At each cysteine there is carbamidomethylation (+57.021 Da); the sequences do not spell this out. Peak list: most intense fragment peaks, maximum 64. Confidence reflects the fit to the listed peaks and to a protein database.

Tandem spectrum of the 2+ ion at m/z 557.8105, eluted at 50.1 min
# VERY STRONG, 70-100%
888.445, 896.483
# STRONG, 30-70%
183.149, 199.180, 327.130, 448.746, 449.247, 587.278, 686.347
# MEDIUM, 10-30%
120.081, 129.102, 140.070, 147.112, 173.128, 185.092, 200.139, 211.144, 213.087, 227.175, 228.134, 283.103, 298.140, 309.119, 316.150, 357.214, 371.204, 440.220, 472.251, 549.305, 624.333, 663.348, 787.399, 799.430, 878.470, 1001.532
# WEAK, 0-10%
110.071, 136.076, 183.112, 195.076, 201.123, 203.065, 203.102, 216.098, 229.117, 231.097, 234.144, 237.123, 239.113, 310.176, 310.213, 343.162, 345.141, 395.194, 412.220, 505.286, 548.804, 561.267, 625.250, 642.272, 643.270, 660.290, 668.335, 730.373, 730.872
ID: LLTYNSLYK (0.99)
Mass error: -0.5 ppm; Intensity explained: 24%; Neutral mass: 1113.606 Da; Order not shown by the fragments: N5-L7
Interpreted peaks: 129.102 = y1-18; 136.076 = immonium Y; 147.112 = y1; 199.180 = a2; 227.175 = b2; 310.176 = y2; 310.213 = b3-18; 548.804 = prec-18^2+; 549.305 = prec-18^2+ iso1; 624.333 = y5; 787.399 = y6; 888.445 = y7; 1001.532 = y8
Apparently also in the isolation window: ETNLDSLPLVDTHSK, charge 3, m/z 556.95; its peaks: 231.097 = b2; 234.144 = y2; 345.141 = b3; 371.204 = y3; 472.251 = y4; 587.278 = y5; 686.347 = y6; 799.430 = y7; 896.483 = y8

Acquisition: The sample was sourced from Homo sapiens. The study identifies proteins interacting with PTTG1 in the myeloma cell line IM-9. Anti-HA immunoprecipitation from IM-9 cells transfected with HA-PTTG1; SDS-PAGE, Coomassie-stained bands excised, alkylated, trypsin-digested; nano-LC-MS/MS on LTQ Orbitrap with 1100 HPLC. Sample conditions: strain: IM-9; material: cells; genotype: overexpression of HA-PTTG1; treatment: anti-HA immunoprecipitation (bait HA-PTTG1); extract: anti-HA agarose immunoprecipitate, SDS-PAGE gel bands. The digesting enzyme was trypsin. Acquired on LTQ Orbitrap with HCD.